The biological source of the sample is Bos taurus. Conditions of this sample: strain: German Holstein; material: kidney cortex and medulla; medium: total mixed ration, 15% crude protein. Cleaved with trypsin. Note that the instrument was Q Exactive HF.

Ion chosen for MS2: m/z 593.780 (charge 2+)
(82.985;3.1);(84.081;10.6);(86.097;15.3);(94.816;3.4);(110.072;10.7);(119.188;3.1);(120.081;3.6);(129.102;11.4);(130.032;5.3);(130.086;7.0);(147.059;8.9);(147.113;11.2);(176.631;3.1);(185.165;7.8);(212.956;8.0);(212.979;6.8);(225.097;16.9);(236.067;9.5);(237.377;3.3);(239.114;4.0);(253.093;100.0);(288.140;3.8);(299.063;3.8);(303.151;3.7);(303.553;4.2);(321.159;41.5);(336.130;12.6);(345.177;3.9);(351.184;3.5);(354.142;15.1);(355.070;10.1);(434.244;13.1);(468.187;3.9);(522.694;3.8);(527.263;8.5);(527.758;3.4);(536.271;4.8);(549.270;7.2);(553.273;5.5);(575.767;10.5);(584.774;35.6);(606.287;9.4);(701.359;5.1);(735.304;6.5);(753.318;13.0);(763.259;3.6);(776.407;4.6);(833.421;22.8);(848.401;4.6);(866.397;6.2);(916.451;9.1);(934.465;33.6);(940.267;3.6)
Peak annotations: 147.113 [y1], 321.159 [y2], 434.244 [y3], 549.270 [y4], 606.287 [y5], 776.407 [y7], 833.421 [y8], 934.465 [y9], 536.271 [y10²⁺], 253.093 [b2], 354.142 [b3], 468.187 [b5], 753.318 [b8], 866.397 [b9], 129.102 [y1-H2O], 130.086 [y1-NH3], 303.151 [y2-H2O], 701.359 [y6-H2O], 351.184 [y6-H2O²⁺], 916.451 [y9-H2O], 527.263 [y10-H2O²⁺], 527.758 [y10-NH3²⁺], 336.130 [b3-H2O], 735.304 [b8-H2O], 848.401 [b9-H2O], 225.097 [a2], 584.774 [precursor-H2O²⁺], 239.114 [int(HT)], 288.140 [int(IC(pam))], 84.081 [K-NH3 immonium], 86.097 [L/I immonium], 110.072 [H immonium]
Match: DHTGGIGDIC(pam)K
Conf.: 99%
Modifications: propionamide on C10
Molecular formula: C48H79N15O18S
Calculated monoisotopic mass: 1185.5448 Da
Cleavages seen: 10 of 10
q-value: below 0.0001
Source protein: Endoribonuclease LACTB2 (LACTB2, Q1LZ83)
Observed mass: 1185.545 Da